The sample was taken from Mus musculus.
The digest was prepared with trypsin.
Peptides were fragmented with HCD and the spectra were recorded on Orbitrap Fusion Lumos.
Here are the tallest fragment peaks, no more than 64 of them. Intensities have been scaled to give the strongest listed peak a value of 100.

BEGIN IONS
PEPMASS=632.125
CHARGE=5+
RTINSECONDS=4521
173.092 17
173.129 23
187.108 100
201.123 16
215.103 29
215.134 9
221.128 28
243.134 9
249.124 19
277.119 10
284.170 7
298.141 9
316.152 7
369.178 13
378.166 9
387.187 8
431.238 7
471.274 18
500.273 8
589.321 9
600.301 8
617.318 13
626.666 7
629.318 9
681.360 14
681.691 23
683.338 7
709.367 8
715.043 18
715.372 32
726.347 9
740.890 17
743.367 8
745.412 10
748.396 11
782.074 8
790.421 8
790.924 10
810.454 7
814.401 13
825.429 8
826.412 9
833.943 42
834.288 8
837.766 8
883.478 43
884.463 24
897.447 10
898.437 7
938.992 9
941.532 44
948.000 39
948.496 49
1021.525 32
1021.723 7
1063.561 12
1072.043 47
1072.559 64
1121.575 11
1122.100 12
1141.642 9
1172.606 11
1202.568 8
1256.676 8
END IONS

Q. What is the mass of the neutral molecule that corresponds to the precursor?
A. 3155.589 Da = 5 × (m/z − 1.00728).

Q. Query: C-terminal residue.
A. Lysine (K).

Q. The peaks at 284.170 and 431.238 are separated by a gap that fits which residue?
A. Gap: 147.068 | Match: phenylalanine (F) | Residue mass: 147.068

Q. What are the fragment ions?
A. 284.170 is y2 +HK, 431.238 is y3 +F, 617.318 is y4 +W, 745.412 is y5 +K, 941.532 is y7 +PV, 471.274 is y7^2, 1141.642 is y9 +TV, 1256.676 is y10 +D, 740.890 is y12^2 +SH, 790.421 is y13^2 +V, 833.943 is y14^2 +S, 883.478 is y15^2 +V, 589.321 is y15^3, 948.000 is y16^2 +E, 1021.525 is y17^2 +F, 681.360 is y17^3, 1072.043 is y18^2 +T, 715.043 is y18^3, 1121.575 is y19^2 +V, 215.103 is b2 +DV, 316.152 is b3 +T, 387.187 is b4 +A, 500.273 is b5 +L, 629.318 is b6 +E, 743.367 is b7 +N, 814.401 is b8 +A, 600.301 is y4-17, 825.429 is y14-17^2, 938.992 is y16-18^2, 298.141 is b3-18, 369.178 is b4-18, 897.447 is b9-18, 187.108 is a2, 173.092 is int. TA, 173.129 is int. VT-28, 201.123 is int. VT, 221.128 is int. TF-28, 243.134 is int. LE, 249.124 is int. TF, 277.119 is int. FE, 378.166 is int. TFE, 681.691 is y17^3+i, 715.372 is y18^3+i, 790.924 is y13^2+i, 948.496 is y16^2+i

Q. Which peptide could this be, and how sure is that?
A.
1. DVTALENATVTFEVSVSHDTVPVKWFHK: firm, 99%

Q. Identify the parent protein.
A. Titin (Ttn, A2ASS6), residues 2809 to 2836.

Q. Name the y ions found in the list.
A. y2, y3, y4, y5, y7, y9, y10, y12, y13, y14, y15, y16, y17, y18 and y19.

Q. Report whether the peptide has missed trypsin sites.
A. 1, namely after K24.